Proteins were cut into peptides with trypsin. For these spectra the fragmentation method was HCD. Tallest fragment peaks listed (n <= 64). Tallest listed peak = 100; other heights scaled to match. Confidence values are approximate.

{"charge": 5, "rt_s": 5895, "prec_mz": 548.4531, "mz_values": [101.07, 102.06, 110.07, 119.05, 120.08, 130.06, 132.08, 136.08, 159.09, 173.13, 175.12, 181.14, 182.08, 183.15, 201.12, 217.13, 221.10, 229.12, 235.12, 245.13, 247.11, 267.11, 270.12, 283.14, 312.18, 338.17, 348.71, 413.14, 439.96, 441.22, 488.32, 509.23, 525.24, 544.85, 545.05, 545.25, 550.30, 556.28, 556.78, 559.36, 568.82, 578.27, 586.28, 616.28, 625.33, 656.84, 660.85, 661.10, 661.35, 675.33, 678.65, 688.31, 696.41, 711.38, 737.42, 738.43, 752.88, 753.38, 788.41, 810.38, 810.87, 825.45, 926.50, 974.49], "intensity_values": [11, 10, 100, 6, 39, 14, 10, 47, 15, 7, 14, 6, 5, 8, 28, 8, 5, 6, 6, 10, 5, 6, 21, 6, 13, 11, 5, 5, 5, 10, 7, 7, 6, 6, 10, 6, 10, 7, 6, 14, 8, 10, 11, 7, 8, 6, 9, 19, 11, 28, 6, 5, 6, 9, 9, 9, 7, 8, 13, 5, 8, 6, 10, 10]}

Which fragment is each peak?
| m/z | ion |
|---|---|
| 175.12 | y1 |
| 312.18 | y2 |
| 441.22 | y3 |
| 578.27 | y4 |
| 675.33 | y5 |
| 338.17 | y5^2 |
| 788.41 | y6 |
| 974.49 | y7 |
| 556.28 | y8^2 |
| 810.38 | y13^2 |
| 586.28 | y14^3 |
| 413.14 | b3-NH3 |
| 525.24 | b4-H2O |
| 688.31 | b5-H2O |
| 101.07 | a1 |
| 544.85 | p-H2O^5 |
| 201.12 | DL-CO internal |
| 229.12 | DL internal |
| 235.12 | PH internal |
| 267.11 | EH internal |
| 102.06 | imm E |
| 110.07 | imm H |
| 120.08 | imm F |
| 136.08 | imm Y |
| 159.09 | imm W |
| 545.05 | p-H2O^5 13C |
| 545.25 | p-H2O^5 13C2 |
| 810.87 | y13^2 13C |

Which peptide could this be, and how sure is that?
- QWDLYFEHGDAQHHWLPHEHR, probability 0.99